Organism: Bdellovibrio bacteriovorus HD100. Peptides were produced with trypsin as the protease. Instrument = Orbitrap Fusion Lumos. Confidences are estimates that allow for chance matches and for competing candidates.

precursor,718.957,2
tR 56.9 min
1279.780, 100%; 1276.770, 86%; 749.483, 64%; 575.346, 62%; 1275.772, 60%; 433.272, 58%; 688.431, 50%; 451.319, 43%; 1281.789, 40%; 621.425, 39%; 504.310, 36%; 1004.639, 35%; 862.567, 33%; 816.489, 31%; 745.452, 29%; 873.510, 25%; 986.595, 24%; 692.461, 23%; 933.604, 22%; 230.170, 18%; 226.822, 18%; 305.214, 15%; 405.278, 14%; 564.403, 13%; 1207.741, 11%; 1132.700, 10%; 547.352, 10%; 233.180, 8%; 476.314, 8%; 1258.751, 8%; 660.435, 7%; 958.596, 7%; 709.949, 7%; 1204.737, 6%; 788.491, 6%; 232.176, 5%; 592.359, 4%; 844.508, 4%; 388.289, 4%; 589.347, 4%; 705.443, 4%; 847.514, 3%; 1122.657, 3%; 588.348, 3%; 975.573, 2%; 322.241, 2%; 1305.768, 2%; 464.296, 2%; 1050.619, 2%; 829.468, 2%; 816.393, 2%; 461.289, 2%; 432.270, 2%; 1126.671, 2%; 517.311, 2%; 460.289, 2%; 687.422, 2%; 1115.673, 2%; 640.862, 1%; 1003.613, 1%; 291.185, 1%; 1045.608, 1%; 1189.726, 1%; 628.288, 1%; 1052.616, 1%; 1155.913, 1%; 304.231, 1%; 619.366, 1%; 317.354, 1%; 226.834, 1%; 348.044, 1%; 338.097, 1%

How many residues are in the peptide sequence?
The peptide has 9 residues.

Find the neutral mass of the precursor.
With 1.00728 as the proton mass, (m/z − 1.00728) × 2 = 1435.899 Da.

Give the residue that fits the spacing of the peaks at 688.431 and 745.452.
The gap equals 57.021 and corresponds to glycine (G), which has a residue mass of 57.021.

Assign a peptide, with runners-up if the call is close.
- [+304.2071]-QAALGAGLK[+304.2071] - 0.99

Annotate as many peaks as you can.
451.319 → y1+
564.403 → y2+
621.425 → y3+
692.461 → y4+
749.483 → y5+
862.567 → y6+
933.604 → y7+
1004.639 → y8+
433.272 → b1+
504.310 → b2+
575.346 → b3+
688.431 → b4+
745.452 → b5+
816.489 → b6+
873.510 → b7+
986.595 → b8+
405.278 → a1+
476.314 → a2+
547.352 → a3+
660.435 → a4+
788.491 → a6+
958.596 → a8+
709.949 → parent-H2O++
305.214 → whole tag